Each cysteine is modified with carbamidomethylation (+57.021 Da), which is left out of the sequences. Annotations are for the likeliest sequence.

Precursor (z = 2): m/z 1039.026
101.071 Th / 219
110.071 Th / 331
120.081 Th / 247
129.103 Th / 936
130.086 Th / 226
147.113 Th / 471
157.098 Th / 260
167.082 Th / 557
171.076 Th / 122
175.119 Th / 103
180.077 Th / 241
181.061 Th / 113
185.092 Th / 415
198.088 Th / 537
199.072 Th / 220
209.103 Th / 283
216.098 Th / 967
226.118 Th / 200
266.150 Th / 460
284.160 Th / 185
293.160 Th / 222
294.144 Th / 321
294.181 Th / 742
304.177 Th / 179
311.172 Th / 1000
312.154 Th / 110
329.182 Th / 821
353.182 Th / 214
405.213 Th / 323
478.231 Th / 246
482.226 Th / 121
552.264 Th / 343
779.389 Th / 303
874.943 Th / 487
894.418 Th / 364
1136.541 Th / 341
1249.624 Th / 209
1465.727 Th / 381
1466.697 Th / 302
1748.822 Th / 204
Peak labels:
* 147.11 = y(1)
* 294.18 = y(2)
* 552.26 = y(4)
* 779.39 = y(6)
* 894.42 = y(7)
* 1136.54 = y(9)
* 1249.62 = y(10)
* 1465.73 = y(12)
* 874.94 = y(15)++
* 216.10 = b(2)
* 329.18 = b(3)
* 129.10 = y(1)-H2O
* 130.09 = y(1)-NH3
* 405.21 = y(3)-H2O
* 198.09 = b(2)-H2O
* 199.07 = b(2)-NH3
* 311.17 = b(3)-H2O
* 312.15 = b(3)-NH3
* 101.07 = a(1)
* 157.10 = int PS-CO
* 167.08 = int PS-H2O
* 185.09 = int PS
* 266.15 = int PSV-H2O
* 284.16 = int PSV
* 120.08 = imm(F)
Rank 1: QSLPSVSELNKDNIEEFK 0.99
Modified residues: none | Formula: C90H145N23O33 | Theoretical neutral mass: 2076.0375 Da | Intensity explained: 78% | From protein: Protein disulfide-isomerase (NCU09223, Q7S399) | Taxon: Neurospora crassa | Precursor neutral mass: 2076.037 Da

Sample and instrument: Species of origin: Neurospora crassa. Experimental condition: strain: FGSC 2489; genotype: wild type; medium: Vogel's salts, pre-grown on 2% sucrose; treatment: D-galacturonic acid + L-rhamnose; dose: 1 mM each; time: 2 minute. Proteolysis was carried out with trypsin. Spectra from Q Exactive.